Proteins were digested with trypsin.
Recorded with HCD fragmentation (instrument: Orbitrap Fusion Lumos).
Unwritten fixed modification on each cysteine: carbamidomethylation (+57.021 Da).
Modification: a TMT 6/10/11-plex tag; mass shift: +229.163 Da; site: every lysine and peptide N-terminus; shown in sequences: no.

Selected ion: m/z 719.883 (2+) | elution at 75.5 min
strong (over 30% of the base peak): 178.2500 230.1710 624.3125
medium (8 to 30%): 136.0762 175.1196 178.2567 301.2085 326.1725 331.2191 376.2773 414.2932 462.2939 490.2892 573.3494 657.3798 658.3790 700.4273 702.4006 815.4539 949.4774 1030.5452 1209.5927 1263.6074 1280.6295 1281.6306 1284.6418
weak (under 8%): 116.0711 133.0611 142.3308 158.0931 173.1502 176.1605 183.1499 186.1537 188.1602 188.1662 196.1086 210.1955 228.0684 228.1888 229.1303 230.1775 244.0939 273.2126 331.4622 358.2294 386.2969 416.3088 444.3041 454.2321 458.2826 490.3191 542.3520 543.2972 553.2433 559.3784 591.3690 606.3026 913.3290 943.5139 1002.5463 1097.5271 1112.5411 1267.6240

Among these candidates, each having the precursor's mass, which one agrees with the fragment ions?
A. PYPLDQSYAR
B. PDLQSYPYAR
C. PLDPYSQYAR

Candidate A.

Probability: 99%
Peak identities: imm. Y at 136.0762 | y1-17 at 158.0931 | y1 at 175.1196 | y2-17 at 229.1303 | whole tag at 230.1710 | PLD internal at 326.1725 | PLDQ internal at 454.2321 | a2 at 462.2939 | b2 at 490.2892 | y5-18 at 606.3026 | y5 at 624.3125 | b4 at 700.4273 | b5 at 815.4539 | b6 at 943.5139 | y8 at 949.4774 | a7 at 1002.5463 | b7 at 1030.5452 | y9 at 1112.5411